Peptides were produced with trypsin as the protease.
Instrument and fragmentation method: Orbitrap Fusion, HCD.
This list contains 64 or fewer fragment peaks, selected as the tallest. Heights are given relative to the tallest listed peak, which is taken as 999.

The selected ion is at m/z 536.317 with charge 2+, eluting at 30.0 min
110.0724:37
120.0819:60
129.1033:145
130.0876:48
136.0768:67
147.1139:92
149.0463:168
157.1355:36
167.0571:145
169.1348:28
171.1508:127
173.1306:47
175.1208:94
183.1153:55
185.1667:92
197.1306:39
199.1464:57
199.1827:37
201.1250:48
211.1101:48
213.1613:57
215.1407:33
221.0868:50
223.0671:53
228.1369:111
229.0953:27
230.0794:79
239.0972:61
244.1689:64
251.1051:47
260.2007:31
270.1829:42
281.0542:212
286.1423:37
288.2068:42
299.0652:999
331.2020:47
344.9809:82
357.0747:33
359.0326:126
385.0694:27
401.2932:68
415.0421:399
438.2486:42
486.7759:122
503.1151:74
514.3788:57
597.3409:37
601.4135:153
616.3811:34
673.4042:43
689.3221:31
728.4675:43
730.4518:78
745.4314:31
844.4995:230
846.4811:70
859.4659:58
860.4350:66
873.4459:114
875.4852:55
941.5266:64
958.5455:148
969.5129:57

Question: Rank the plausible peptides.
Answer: INNESLLLR
Est. probability: 99%

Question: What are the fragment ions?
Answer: 175.12 y1 | 211.11 b2-NH3 | 228.14 b2 | 288.21 y2 | 401.29 y3 | 514.38 y4 | 601.41 y5 | 730.45 y6 | 844.50 y7 | 941.53 y8-NH3 | 958.55 y8

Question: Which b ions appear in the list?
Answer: b2.

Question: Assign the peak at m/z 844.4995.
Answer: That's y7 at m/z 844.4995, in other words the last 7 residues (NESLLLR), charge 1+.

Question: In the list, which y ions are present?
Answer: y1, y2, y3, y4, y5, y6, y7 and y8.

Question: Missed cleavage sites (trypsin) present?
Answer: It has none.